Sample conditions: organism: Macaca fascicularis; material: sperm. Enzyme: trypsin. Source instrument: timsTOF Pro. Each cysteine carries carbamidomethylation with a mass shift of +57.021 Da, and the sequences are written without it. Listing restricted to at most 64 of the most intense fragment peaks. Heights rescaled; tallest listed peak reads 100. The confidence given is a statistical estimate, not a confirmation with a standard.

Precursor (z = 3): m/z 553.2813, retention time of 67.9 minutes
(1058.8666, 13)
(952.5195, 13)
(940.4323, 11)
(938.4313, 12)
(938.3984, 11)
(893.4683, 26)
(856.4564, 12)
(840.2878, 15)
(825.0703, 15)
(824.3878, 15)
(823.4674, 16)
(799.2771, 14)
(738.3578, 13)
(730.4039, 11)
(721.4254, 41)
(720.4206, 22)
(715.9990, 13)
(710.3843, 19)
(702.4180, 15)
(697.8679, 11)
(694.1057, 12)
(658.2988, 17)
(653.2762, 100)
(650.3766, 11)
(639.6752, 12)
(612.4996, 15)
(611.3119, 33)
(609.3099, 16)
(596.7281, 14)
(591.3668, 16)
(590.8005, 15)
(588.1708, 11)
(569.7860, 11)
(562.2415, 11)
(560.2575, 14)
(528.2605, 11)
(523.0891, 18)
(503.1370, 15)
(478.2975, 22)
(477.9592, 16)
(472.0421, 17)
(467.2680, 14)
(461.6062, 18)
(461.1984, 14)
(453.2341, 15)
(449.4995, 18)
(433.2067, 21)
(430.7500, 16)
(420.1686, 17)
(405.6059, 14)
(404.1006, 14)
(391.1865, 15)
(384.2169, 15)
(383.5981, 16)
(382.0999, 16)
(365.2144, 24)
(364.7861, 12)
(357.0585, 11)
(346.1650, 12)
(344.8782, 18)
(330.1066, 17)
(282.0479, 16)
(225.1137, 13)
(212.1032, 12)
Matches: {"KFFDDLGDELLFAK": "40%"}
Ion assignments: 365.2144 y3, 478.2975 y4, 720.4206 y6, 609.3099 y11-H2O 2+, 702.4180 y6-H2O, 461.1984 b8-NH3 2+, 938.4313 b8